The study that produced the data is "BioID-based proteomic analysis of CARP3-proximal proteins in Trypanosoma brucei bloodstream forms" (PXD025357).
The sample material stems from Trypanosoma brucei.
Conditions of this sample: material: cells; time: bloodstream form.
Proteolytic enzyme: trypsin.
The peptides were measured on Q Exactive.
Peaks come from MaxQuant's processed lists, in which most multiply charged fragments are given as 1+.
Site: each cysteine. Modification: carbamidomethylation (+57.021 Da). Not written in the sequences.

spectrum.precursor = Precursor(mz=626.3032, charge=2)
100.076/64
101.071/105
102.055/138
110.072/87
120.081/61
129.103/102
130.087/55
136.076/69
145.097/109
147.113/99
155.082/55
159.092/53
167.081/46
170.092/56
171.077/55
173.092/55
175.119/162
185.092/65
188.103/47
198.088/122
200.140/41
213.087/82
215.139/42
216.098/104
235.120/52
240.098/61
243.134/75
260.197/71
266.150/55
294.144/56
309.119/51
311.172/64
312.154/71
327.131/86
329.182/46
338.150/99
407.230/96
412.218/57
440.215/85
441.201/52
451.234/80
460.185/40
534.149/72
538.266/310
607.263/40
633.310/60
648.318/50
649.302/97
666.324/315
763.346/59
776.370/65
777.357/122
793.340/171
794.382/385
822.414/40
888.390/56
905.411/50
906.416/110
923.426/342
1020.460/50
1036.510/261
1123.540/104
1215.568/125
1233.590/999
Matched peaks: 175.119 = y1 +R, 338.150 = y2 +M[Dioxidation], 451.234 = y3 +L, 538.266 = y4 +S, 666.324 = y5 +Q, 794.382 = y6 +Q, 923.426 = y7 +E, 1036.510 = y8 +L, 1123.540 = y9 +S, 216.098 = b2 +QS, 329.182 = b3 +L, 648.318 = y5-H2O, 649.302 = y5-NH3, 776.370 = y6-H2O, 777.357 = y6-NH3, 905.411 = y7-H2O, 198.088 = b2-H2O, 311.172 = b3-H2O, 312.154 = b3-NH3, 440.215 = b4-H2O, 441.201 = b4-NH3, 101.071 = a1, 188.103 = a2, 215.139 = internal-LE-CO, 243.134 = internal-LE, 102.055 = imm E
Proposed peptide: QSLEQQSLM[Dioxidation]R
Certainty: 90%
Mods: dioxidation on M9
Molecular formula: C49H86N16O20S
Explained intensity: 49%
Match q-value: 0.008
Protein: Sodium stibogluconate resistance protein (Tb07.27E10.660, Q57ZF5)
Position in protein: 468-477
Observed mass: 1250.592 Da
Residues whose order the peaks leave open: none